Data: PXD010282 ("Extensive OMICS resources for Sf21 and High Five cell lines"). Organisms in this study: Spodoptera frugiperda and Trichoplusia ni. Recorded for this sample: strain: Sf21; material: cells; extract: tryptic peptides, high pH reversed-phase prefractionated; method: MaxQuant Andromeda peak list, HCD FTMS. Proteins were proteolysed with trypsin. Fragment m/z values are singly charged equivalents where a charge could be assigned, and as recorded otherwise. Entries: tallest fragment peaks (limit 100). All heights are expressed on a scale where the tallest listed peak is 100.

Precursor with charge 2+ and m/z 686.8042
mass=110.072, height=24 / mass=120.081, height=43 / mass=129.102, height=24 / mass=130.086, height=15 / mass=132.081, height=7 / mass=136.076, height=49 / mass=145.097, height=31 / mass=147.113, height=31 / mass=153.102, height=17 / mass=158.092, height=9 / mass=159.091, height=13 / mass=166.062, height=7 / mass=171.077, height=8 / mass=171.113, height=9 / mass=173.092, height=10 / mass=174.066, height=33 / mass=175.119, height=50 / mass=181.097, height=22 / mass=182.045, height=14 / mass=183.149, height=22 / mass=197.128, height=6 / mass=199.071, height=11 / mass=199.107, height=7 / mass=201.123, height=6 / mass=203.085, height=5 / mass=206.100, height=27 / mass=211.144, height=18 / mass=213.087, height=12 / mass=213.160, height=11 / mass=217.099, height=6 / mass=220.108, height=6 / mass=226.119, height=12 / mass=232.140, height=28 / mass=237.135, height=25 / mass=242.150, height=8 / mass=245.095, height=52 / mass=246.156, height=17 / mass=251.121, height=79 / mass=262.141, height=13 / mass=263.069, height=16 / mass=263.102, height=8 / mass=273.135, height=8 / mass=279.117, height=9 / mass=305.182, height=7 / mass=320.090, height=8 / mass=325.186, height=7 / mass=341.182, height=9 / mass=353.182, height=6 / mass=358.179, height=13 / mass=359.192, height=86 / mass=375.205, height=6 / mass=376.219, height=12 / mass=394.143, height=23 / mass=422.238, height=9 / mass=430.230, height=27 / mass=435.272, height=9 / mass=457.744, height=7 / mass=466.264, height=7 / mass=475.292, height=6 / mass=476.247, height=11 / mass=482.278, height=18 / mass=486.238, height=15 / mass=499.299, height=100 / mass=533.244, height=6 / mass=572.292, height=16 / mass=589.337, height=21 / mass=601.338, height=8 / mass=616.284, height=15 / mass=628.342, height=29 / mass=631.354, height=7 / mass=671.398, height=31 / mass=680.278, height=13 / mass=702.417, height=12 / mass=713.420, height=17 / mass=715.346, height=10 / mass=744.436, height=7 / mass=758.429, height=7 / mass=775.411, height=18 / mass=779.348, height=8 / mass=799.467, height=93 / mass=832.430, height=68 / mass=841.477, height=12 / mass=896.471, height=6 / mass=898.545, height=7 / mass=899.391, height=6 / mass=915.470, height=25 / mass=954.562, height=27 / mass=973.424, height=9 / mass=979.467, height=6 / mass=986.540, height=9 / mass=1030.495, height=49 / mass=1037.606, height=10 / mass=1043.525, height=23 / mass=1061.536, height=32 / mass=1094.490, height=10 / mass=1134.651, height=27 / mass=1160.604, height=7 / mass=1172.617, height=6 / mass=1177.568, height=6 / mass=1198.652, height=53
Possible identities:
1) MFDM[Oxidation]GFEPQVR (prob. 99%)
Chemical formula: C60H89N15O18S2 | Monoisotopic mass: 1371.5951 Da | Precursor mass error: -0.9 ppm | Intensity explained: 28% | Observed mass: 1371.594 Da | Residues whose order the peaks leave open: M1-F2, P8-V10
Peak labels: 499.30 = y4, 251.12 = a2, 832.43 = y7, 175.12 = y1, 1030.50 = y9-CH4SO, 120.08 = F immonium, 628.34 = y5, 915.47 = y8-CH4SO, 394.14 = b3, 775.41 = y6, 1094.49 = y9, 279.12 = b2, 158.09 = y1-NH3, 320.09 = internal-DM[Oxidation]G, 325.19 = internal-PQV, 979.47 = y8, 1177.57 = y10-CH4SO